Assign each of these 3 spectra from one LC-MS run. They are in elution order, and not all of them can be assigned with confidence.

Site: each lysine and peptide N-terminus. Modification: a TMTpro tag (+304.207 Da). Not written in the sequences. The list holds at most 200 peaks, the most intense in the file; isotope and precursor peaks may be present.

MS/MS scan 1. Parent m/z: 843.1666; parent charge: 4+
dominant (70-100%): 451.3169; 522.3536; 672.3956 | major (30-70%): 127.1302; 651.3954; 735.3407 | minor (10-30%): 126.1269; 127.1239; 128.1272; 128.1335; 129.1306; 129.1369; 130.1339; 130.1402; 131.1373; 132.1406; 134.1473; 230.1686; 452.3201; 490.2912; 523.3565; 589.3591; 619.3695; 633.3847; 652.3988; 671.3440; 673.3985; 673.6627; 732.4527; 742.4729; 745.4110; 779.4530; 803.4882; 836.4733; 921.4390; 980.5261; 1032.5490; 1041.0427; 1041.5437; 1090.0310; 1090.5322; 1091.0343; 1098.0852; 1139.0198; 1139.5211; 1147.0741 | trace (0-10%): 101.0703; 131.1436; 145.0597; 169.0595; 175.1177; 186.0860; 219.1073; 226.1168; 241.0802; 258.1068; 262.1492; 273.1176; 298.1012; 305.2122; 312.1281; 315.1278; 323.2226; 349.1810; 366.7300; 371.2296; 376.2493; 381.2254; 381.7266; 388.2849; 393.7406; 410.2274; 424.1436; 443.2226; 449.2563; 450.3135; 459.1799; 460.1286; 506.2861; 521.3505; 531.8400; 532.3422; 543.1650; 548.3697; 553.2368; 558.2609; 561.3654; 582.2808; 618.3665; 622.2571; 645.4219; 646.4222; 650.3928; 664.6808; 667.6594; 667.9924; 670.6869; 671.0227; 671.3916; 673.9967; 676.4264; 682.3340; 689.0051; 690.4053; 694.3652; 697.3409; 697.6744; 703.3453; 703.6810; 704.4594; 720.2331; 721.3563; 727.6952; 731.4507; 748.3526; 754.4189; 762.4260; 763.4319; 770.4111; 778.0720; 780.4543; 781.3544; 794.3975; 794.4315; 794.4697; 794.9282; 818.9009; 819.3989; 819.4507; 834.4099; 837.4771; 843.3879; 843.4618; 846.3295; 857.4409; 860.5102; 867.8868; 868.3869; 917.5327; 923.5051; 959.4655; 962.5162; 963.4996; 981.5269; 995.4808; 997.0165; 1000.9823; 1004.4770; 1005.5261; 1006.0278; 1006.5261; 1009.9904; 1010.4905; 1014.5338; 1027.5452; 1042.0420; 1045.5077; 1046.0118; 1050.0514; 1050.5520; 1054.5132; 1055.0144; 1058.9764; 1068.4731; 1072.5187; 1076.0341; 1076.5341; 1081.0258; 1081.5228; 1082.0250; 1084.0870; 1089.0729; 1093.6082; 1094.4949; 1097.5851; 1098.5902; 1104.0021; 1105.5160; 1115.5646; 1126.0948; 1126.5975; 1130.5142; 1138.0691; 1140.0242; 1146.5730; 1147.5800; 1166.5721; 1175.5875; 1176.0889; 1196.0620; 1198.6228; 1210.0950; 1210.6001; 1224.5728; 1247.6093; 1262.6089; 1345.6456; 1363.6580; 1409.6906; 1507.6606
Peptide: ANVT[+79.9663]PQSS[+79.9663]SELRPTTTAALGSGQEAK - 0.30; ANVT[+79.9663]PQS[+79.9663]SSELRPTTTAALGSGQEAK - 0.25; ANVT[+79.9663]PQSSS[+79.9663]ELRPTTTAALGSGQEAK - 0.25; ANVTPQS[+79.9663]S[+79.9663]SELRPTTTAALGSGQEAK - 0.05
The fragments leave the site open.
Peak annotations (top candidate): 522.3536 y_2, 451.3169 y_1, 672.3956 b_4-H3PO4, 651.3954 y_3, 127.1302 reporter ion, 1090.5322 b_18-H3PO4++ 13C, 129.1369 reporter ion, 1090.0310 b_18-H3PO4++, 129.1306 reporter ion, 134.1473 reporter ion, 130.1402 reporter ion, 126.1269 reporter ion, 127.1239 reporter ion, 128.1335 reporter ion, 131.1373 reporter ion, 1139.5211 b_18++ 13C, 128.1272 reporter ion, 589.3591 b_3, 673.3985 b_4-H3PO4 13C, 523.3565 y_2 13C, 130.1339 reporter ion, 980.5261 y_7, 132.1406 reporter ion, 1147.0741 b_19-H3PO4++ 13C, 1139.0198 b_18++, 490.2912 b_2, 836.4733 y_5, 1091.0343 b_18-H3PO4++ 13C2, 652.3988 y_3 13C, 633.3847 y_3-H2O, 452.3201 y_1 13C, 779.4530 y_4, 305.2122 tag ion, 186.0860 int. GQ, 1055.0144 b_17-H3PO4++ 13C, 1147.5800 b_19-H3PO4++ 13C2, 1146.5730 b_19-H3PO4++, 762.4260 y_4-NH3, 923.5051 y_6, 818.9009 b_12-H3PO4++, 1054.5132 b_17-H3PO4++, 376.2493 b_1, 381.2254 y_4-H2O++, 819.3989 b_12-H3PO4++ 13C, 131.1436 reporter ion, 867.8868 b_12++, 145.0597 int. GS, 981.5269 y_7 13C, 1140.0242 b_18++ 13C2, 273.1176 int. SGQ, 101.0703 imm Q, 962.5162 y_7-H2O, 868.3869 b_12++ 13C, 410.2274 y_5-NH3++, 837.4771 y_5 13C, 819.4507 y_5-NH3, 258.1068 int. QE, 780.4543 y_4 13C, 226.1168 int. PQ, 963.4996 y_7-NH3, 561.3654 a_3, 763.4319 y_4-NH3 13C, 315.1278 int. GQE, 1093.6082 y_8, 1130.5142 b_18-NH3++, 381.7266 y_4-H2O++ 13C, 995.4808 b_6, 1094.4949 b_17-H2O++, 1058.9764 b_16-H2O++

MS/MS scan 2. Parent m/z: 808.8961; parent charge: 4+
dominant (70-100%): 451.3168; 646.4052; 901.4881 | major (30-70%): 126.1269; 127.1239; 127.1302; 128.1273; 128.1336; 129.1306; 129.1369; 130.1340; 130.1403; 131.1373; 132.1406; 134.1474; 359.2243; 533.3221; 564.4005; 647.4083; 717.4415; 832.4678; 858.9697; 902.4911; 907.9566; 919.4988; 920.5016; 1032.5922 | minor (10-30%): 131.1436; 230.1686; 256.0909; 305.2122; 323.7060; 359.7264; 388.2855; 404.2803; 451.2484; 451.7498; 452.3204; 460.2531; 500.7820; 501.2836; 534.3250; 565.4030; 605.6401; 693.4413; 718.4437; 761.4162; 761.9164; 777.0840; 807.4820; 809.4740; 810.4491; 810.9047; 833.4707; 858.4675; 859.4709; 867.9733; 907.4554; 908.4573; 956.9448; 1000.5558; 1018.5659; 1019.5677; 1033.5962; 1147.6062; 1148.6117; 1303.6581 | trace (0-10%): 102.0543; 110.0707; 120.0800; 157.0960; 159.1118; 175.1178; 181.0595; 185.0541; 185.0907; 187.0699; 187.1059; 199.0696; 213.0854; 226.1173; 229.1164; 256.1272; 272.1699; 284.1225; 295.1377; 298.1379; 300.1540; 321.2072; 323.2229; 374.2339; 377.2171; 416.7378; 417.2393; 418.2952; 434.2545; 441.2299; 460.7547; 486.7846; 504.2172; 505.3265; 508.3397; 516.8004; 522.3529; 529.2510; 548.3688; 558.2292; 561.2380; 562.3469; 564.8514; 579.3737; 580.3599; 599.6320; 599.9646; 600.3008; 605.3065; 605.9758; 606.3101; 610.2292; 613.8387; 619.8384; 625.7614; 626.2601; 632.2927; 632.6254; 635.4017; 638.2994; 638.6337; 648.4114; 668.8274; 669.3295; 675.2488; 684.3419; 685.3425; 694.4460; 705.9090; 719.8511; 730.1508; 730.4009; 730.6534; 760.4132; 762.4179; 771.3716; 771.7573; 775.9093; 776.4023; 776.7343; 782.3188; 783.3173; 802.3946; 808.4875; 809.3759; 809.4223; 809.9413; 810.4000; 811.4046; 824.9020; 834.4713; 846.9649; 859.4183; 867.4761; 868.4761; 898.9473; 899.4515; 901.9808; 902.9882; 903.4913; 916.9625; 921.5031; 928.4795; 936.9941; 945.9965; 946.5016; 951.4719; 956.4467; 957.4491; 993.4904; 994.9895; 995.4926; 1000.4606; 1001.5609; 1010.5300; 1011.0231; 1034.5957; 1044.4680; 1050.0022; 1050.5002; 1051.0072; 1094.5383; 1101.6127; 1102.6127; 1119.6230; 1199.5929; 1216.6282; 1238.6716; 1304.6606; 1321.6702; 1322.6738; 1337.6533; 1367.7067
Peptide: VELADSVESSPPS[+79.9663]ITHS[+79.9663]PQNELK - 0.55; VELADSVESSPPSIT[+79.9663]HS[+79.9663]PQNELK - 0.35
The fragments leave the site open.
Peak annotations (top candidate): 451.3168 y_1, 901.4881 b_6-H2O, 646.4052 b_3, 919.4988 b_6, 902.4911 b_6-H2O 13C, 832.4678 b_5, 533.3221 b_2, 907.9566 y_13-H3PO4++ 13C, 129.1306 reporter ion, 131.1373 reporter ion, 127.1302 reporter ion, 717.4415 b_4, 564.4005 y_2, 130.1403 reporter ion, 134.1474 reporter ion, 128.1336 reporter ion, 129.1369 reporter ion, 126.1269 reporter ion, 127.1239 reporter ion, 920.5016 b_6 13C, 132.1406 reporter ion, 130.1340 reporter ion, 128.1273 reporter ion, 647.4083 b_3 13C, 1032.5922 y_6, 404.2803 b_1, 907.4554 y_13-H3PO4++, 833.4707 b_5 13C, 305.2122 tag ion, 452.3204 y_1 13C, 1033.5962 y_6 13C, 908.4573 y_13-H3PO4++ 13C2, 693.4413 y_3, 718.4437 b_4 13C, 1018.5659 b_7, 956.9448 y_13++ 13C, 1000.5558 b_7-H2O, 565.4030 y_2 13C, 534.3250 b_2 13C, 1148.6117 b_8 13C, 131.1436 reporter ion, 1019.5677 b_7 13C, 1303.6581 b_10-H2O, 1147.6062 b_8, 921.5031 b_6 13C2, 903.4913 b_6-H2O 13C2, 1001.5609 b_7-H2O 13C, 956.4467 y_13++, 159.1118 int. SV-CO, 1238.6716 y_8-H3PO4, 1304.6606 b_10-H2O 13C, 1101.6127 y_7-H3PO4, 157.0960 int. SP-CO, 1034.5957 y_6 13C2, 516.8004 y_6++, 226.1173 int. PQ, 957.4491 y_13++ 13C2, 187.0699 int. AD, 1102.6127 y_7-H3PO4 13C, 834.4713 b_5 13C2, 1216.6282 b_9-H2O, 1321.6702 b_10, 102.0543 imm E, 619.8384 y_8-H3PO4++, 187.1059 int. SV, 300.1540 int. LAD, 1199.5929 y_7, 669.3295 y_8++ 13C, 694.4460 y_3 13C, 648.4114 b_3 13C2, 668.8274 y_8++, 1322.6738 b_10 13C, 505.3265 a_2, 229.1164 int. VE, 185.0907 int. SP, 110.0707 imm H

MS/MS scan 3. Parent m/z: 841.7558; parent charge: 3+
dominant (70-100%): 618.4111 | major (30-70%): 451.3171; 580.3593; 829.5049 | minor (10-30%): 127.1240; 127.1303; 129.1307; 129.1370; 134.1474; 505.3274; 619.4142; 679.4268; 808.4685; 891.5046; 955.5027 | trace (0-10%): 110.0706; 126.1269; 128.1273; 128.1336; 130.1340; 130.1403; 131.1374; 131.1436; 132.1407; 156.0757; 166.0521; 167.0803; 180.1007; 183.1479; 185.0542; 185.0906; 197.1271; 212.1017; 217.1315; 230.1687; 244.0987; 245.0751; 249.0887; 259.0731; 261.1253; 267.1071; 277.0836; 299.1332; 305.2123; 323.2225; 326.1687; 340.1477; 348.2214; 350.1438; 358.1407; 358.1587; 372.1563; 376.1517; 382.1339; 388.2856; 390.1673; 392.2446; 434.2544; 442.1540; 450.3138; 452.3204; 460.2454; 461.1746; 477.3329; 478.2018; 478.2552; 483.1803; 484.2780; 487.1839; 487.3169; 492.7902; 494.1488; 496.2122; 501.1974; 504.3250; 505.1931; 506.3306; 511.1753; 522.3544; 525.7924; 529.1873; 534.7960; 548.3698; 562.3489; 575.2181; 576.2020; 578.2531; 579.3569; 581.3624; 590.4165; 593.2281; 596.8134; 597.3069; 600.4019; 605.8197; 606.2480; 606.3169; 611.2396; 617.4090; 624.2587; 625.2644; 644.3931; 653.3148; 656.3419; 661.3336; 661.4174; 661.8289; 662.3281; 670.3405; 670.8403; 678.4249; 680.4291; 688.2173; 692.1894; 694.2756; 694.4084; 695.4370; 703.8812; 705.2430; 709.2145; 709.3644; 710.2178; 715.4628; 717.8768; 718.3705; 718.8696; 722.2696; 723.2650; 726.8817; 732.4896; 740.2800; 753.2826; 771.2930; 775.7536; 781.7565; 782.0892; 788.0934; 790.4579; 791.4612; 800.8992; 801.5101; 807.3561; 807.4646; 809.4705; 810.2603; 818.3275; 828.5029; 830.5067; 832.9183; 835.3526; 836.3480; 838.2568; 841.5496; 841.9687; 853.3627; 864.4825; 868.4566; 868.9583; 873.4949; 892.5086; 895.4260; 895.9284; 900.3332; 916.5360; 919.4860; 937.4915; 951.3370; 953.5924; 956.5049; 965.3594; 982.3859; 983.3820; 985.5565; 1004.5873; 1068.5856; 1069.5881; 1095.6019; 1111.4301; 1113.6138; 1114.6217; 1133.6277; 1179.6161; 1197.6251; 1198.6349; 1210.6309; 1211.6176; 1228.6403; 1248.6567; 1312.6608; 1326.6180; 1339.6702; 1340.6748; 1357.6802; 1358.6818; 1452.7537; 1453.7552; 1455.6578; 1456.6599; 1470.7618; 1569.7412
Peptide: SLLPNSS[+79.9663]QDELM[+15.9949]EVEK - 0.95
Chemical formula: C92[13C]14H178N21[15N]4O40PS
Calculated monoisotopic mass: 2522.2472 Da
Mass error: -0.7 ppm
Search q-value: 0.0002
Order not shown by the fragments: S7-Q8
Peak annotations: 618.4111 b_3, 580.3593 y_2, 829.5049 b_5, 451.3171 y_1, 679.4268 y_3, 808.4685 y_4, 505.3274 b_2, 127.1240 reporter ion, 619.4142 b_3 13C, 134.1474 reporter ion, 129.1370 reporter ion, 127.1303 reporter ion, 129.1307 reporter ion, 891.5046 y_5-CH4SO, 955.5027 y_5, 277.0836 int. M[+15.9949]E, 392.2446 b_1, 131.1374 reporter ion, 590.4165 a_3, 581.3624 y_2 13C, 830.5067 b_5 13C, 130.1340 reporter ion, 130.1403 reporter ion, 562.3489 y_2-H2O, 132.1407 reporter ion, 390.1673 int. ELM[+15.9949], 790.4579 y_4-H2O, 305.2123 tag ion, 128.1273 reporter ion, 809.4705 y_4 13C, 709.2145 int. PNSS[+79.9663]QD, 376.1517 int. M[+15.9949]EV, 131.1436 reporter ion, 128.1336 reporter ion, 680.4291 y_3 13C, 212.1017 int. PN, 261.1253 int. LM[+15.9949], 1113.6138 b_8-H3PO4, 916.5360 b_6, 259.0731 int. M[+15.9949]E-H2O, 1357.6802 b_10-H3PO4, 1068.5856 y_6, 1004.5873 y_6-CH4SO, 985.5565 b_7-H3PO4, 126.1269 reporter ion, 452.3204 y_1 13C, 801.5101 a_5, 956.5049 y_5 13C, 477.3329 a_2, 358.1587 int. DEL, 245.0751 int. DE, 487.3169 b_2-H2O, 506.3306 b_2 13C, 1455.6578 b_10, 249.0887 int. M[+15.9949]E-CO, 1470.7618 b_11-H3PO4, 478.2552 y_5++, 372.1563 int. ELM[+15.9949]-H2O, 1228.6403 b_9-H3PO4, 1326.6180 b_9, 892.5086 y_5-CH4SO 13C, 505.1931 int. DELM[+15.9949], 715.4628 b_4, 1069.5881 y_6 13C, 1312.6608 y_8, 937.4915 y_5-H2O, 661.4174 y_3-H2O, 358.1407 int. M[+15.9949]EV-H2O, 1197.6251 y_7, 534.7960 y_6++, 299.1332 int. PNS, 1358.6818 b_10-H3PO4 13C, 340.1477 int. DEL-H2O, 600.4019 b_3-H2O, 1248.6567 y_8-CH4SO, 1114.6217 b_8-H3PO4 13C, 525.7924 y_6-H2O++, 1133.6277 y_7-CH4SO, 791.4612 y_4-H2O 13C, 1179.6161 y_7-H2O, 1456.6599 b_10 13C, 710.2178 int. PNSS[+79.9663]QD 13C, 1198.6349 y_7 13C

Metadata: Recorded for this sample: fraction: 5. Digestion enzyme: trypsin. MS/MS fragmentation: HCD.